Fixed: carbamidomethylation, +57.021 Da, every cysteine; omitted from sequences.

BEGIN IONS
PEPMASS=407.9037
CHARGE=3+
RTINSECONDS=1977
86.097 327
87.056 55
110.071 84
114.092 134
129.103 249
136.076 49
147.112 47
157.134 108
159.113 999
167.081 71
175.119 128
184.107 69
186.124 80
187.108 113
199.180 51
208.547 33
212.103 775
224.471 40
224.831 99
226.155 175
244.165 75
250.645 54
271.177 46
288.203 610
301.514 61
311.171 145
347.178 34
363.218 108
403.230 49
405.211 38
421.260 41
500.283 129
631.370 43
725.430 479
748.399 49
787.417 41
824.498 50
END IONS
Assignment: SVPNVPKPDLR
Match probability: 0.99
Lower-ranked matches: none in contention
Mods: none
Molecular formula: C54H92N16O16
Calculated mass: 1220.6877 Da
Intensity explained: 75%
Bond coverage: 7 of 10
Taxon: Streptomyces peucetius
Termini: one end was not made by the enzyme
Residues the ladder does not order: S1-V2, P3-N4, P6-K7
Fragment ions:
* 86.097 = imm L/I
* 87.056 = imm N
* 159.113 = a2
* 175.119 = y1
* 184.107 = PN-CO internal
* 187.108 = b2
* 212.103 = PN internal
* 226.155 = PK internal
* 250.645 = y4++
* 271.177 = y2-NH3
* 288.203 = y2
* 311.171 = VPN internal
* 363.218 = y6++
* 403.230 = y3
* 500.283 = y4
* 725.430 = y6
* 824.498 = y7

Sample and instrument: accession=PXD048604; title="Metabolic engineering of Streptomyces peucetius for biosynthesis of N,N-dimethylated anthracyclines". The sample material stems from Streptomyces peucetius subsp. caesius. The sample was digested using trypsin. The mass spectrometer used was Q Exactive HF, with HCD as the fragmentation method.